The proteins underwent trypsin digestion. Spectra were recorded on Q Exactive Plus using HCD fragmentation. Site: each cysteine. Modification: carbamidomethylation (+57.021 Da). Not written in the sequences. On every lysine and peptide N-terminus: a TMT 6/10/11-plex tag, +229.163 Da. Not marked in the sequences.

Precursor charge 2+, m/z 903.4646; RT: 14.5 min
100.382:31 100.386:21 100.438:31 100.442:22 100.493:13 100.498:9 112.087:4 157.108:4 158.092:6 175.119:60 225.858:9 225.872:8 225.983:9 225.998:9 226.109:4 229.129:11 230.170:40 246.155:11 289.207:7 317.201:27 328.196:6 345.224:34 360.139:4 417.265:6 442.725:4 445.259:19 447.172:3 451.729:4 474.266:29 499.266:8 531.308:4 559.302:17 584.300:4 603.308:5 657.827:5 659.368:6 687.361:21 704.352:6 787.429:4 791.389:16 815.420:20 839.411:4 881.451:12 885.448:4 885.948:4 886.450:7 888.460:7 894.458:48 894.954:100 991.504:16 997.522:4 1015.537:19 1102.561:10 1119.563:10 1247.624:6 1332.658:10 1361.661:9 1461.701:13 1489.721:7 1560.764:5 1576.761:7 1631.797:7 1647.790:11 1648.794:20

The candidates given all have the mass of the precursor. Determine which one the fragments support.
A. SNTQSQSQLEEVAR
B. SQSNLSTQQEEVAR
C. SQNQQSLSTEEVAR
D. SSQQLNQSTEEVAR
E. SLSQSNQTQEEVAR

C, peptide SQNQQSLSTEEVAR. Matched ions (b and y): 11 for A, 13 for B, 23 for C, 15 for D and 11 for E.

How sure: 99%
Fragment assignments: 112.09 imm(R-NH3) | 157.11 y1-H2O | 158.09 y1-NH3 | 175.12 y1 | 229.13 y2-NH3 | 230.17 tag ion | 246.16 y2 | 289.21 a1 | 317.20 b1 | 328.20 y3-NH3 | 345.22 y3 | 360.14 int(TEE) | 417.27 a2 | 445.26 b2 | 447.17 int(STEE) | 474.27 y4 | 531.31 a3 | 559.30 b3 | 603.31 y5 | 659.37 a4 | 687.36 b4 | 704.35 y6 | 787.43 a5 | 791.39 y7 | 815.42 b5 | 894.46 precursor-H2O^2 | 894.95 precursor-NH3^2 | 991.50 y9 | 997.52 b7-H2O | 1015.54 b7 | 1102.56 b8 | 1119.56 y10 | 1247.62 y11 | 1332.66 b10 | 1361.66 y12 | 1461.70 b11 | 1489.72 y13 | 1560.76 b12 | 1631.80 b13